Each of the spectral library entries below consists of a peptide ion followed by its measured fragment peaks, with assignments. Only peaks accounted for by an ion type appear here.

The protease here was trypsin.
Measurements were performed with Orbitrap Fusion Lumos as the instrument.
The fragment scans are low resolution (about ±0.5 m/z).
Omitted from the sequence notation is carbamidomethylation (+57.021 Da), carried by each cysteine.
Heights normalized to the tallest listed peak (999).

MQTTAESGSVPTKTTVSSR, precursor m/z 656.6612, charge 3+
pic 243.19 / 42 b2-NH3
pic 260.13 / 133 b2
pic 361.25 / 35 b3
pic 488.90 / 152 y9²⁺
pic 538.44 / 31 y10²⁺
pic 549.39 / 33 y5
pic 582.07 / 30 y11²⁺
pic 586.80 / 62 b12-H2O²⁺
pic 607.21 / 106 y18-H2O³⁺
pic 610.42 / 74 y12²⁺
pic 645.25 / 145 b6-NH3 or y13-H2O²⁺
pic 653.96 / 213 y13²⁺
pic 718.69 / 224 y14²⁺
pic 754.11 / 283 y15²⁺
pic 778.50 / 29 y7
pic 804.69 / 436 y16²⁺
pic 846.12 / 129 y17-H2O²⁺
pic 855.21 / 999 y17²⁺
pic 875.51 / 25 b9-H2O
pic 879.62 / 38 y8
pic 976.59 / 643 y9
pic 1075.73 / 60 y10
pic 1162.74 / 39 y11
pic 1219.72 / 64 y12
pic 1306.79 / 80 y13
pic 1435.93 / 24 y14
ID confidence: 0.99

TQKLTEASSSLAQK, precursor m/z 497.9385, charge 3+
pic 230.14 / 173 b2
pic 346.18 / 279 y3
pic 351.40 / 201 b6²⁺
pic 386.98 / 188 b7²⁺
pic 459.32 / 296 y4
pic 471.31 / 314 b4
pic 546.36 / 945 y5
pic 572.41 / 255 b5
pic 615.35 / 231 y6-H2O
pic 633.42 / 999 y6
pic 701.47 / 335 b6
pic 720.49 / 954 y7
pic 772.44 / 269 b7
pic 791.51 / 412 y8
ID confidence: 0.99

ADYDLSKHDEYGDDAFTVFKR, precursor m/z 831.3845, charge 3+
pic 175.17 / 135 y1
pic 399.36 / 119 y6²⁺
pic 450.35 / 230 y3
pic 465.27 / 222 b4
pic 523.41 / 145 b9²⁺
pic 549.46 / 297 y4
pic 578.42 / 170 y10²⁺ or b5
pic 587.76 / 131 b10²⁺
pic 650.47 / 663 y5
pic 755.58 / 291 b13²⁺
pic 769.67 / 310 y19³⁺
pic 797.55 / 730 y6
pic 813.12 / 450 b14²⁺
pic 825.63 / 339 p-H2O³⁺
pic 841.54 / 177 y14-H2O²⁺
pic 848.61 / 200 b15²⁺
pic 850.67 / 551 y14²⁺
pic 868.52 / 551 y7
pic 958.24 / 530 y16²⁺
pic 983.65 / 440 y8
pic 1014.75 / 363 y17²⁺
pic 1072.03 / 440 y18²⁺
pic 1098.63 / 315 y9
pic 1144.72 / 119 y19-H2O²⁺
pic 1153.73 / 539 y19²⁺
pic 1155.63 / 999 y10
pic 1174.58 / 181 b10
pic 1318.71 / 464 y11
pic 1447.76 / 203 y12
pic 1562.76 / 295 y13
pic 1699.82 / 151 y14
ID confidence: 0.99